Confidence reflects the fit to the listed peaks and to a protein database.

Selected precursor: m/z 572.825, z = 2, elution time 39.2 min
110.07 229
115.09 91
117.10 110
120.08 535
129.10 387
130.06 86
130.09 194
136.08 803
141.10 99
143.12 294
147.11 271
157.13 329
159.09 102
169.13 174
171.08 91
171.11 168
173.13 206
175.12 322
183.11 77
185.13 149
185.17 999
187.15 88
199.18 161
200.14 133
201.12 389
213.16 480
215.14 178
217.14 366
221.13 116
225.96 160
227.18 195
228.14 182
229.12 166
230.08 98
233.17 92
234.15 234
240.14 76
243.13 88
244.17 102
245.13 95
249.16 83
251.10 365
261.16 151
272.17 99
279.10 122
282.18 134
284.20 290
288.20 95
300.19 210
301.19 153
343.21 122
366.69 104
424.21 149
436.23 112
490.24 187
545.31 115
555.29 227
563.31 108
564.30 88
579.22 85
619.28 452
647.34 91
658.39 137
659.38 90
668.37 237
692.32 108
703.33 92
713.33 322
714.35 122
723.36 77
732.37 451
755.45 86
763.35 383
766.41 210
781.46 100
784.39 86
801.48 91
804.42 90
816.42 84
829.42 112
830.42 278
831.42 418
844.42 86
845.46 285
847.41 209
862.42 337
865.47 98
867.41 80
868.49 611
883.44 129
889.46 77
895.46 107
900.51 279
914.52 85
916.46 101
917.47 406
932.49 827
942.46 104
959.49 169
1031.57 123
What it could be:
1. VLSLLEM[Oxidation]PAR	99%
Modifications: oxidation on M7
Formula: C50H89N13O15S
Calculated monoisotopic mass: 1143.6322 Da
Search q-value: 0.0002
Observed mass: 1143.635 Da
Order not shown by the fragments: V1-L2, P8-A9
Assigned peaks: 185.17: a2, 932.49: y8, 213.16: b2, 619.28: y5, 732.37: y6, 175.12: y1, 845.46: y7, 668.37: y6-CH4SO, 555.29: y5-CH4SO, 300.19: b3, 490.24: y4, 282.18: b3-H2O, 343.21: y3, 366.69: y6^2, 781.46: y7-CH4SO

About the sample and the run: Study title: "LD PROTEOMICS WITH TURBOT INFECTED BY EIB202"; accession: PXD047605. This one is from Scophthalmus maximus. Sample conditions: material: liver lipid droplets; time: 48 hours post-injection; treatment: PBS injection (control). Protein cleavage by trypsin. Instrument: Q Exactive HF; fragmentation: HCD.